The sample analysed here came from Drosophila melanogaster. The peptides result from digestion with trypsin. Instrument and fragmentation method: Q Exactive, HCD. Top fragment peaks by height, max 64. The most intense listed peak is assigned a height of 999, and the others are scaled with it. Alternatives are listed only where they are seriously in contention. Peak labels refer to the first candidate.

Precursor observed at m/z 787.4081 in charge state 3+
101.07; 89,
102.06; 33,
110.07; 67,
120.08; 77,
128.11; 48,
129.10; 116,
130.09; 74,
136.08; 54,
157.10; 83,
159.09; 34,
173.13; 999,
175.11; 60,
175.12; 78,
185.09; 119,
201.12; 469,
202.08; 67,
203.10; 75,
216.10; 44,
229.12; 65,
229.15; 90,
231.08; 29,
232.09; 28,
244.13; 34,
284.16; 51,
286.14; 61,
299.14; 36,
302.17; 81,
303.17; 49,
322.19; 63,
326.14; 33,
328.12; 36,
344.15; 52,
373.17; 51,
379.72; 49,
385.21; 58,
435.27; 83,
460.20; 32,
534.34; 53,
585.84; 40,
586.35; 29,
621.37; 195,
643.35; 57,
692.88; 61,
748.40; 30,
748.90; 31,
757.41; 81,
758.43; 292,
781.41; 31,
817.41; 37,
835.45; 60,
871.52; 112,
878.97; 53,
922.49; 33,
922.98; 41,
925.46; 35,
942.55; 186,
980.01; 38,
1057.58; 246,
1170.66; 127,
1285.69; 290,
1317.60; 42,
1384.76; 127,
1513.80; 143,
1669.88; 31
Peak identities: 102.06 -> Imm-E; 110.07 -> Imm-H; 120.08 -> Imm-F; 129.10 -> internal GV-CO; 157.10 -> internal GV; 173.13 -> a2; 175.11 -> internal TT-CO; 175.12 -> y1; 185.09 -> internal TT-H2O; 201.12 -> b2; 202.08 -> internal NS; 203.10 -> internal TT; 216.10 -> internal TN; 229.12 -> internal VE; 232.09 -> internal SSG; 244.13 -> internal SGV; 284.16 -> b3-H2O; 286.14 -> internal GVE; 302.17 -> b3; 322.19 -> y2; 326.14 -> internal EVD-H2O; 344.15 -> internal EVD; 373.17 -> internal SGVE; 379.72 -> y6^2; 385.21 -> b4-H2O; 435.27 -> y3; 534.34 -> y4; 585.84 -> y10^2; 621.37 -> y5; 643.35 -> y11^2; 692.88 -> y12^2; 748.40 -> y13-H2O^2; 748.90 -> y13-H2O^2 M+1; 757.41 -> y13^2; 758.43 -> y6; 781.41 -> precursor-H2O^3; 835.45 -> y15^2; 871.52 -> y7; 878.97 -> y16^2; 922.49 -> y17^2; 922.98 -> y17^2 M+1; 942.55 -> y8; 1057.58 -> y9; 1170.66 -> y10; 1285.69 -> y11; 1384.76 -> y12; 1513.80 -> y13; 1669.88 -> y15
Putative IDs:
1. TVTTNSSGVEVDIDALHSVLFR [99%]
Modified residues: none
Theoretical neutral mass: 2359.2020 Da
Explained intensity: 88%
Bond coverage: 18 of 21
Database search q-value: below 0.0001
Stretches of unproven order: T1-V2, T4-N5, G8-V9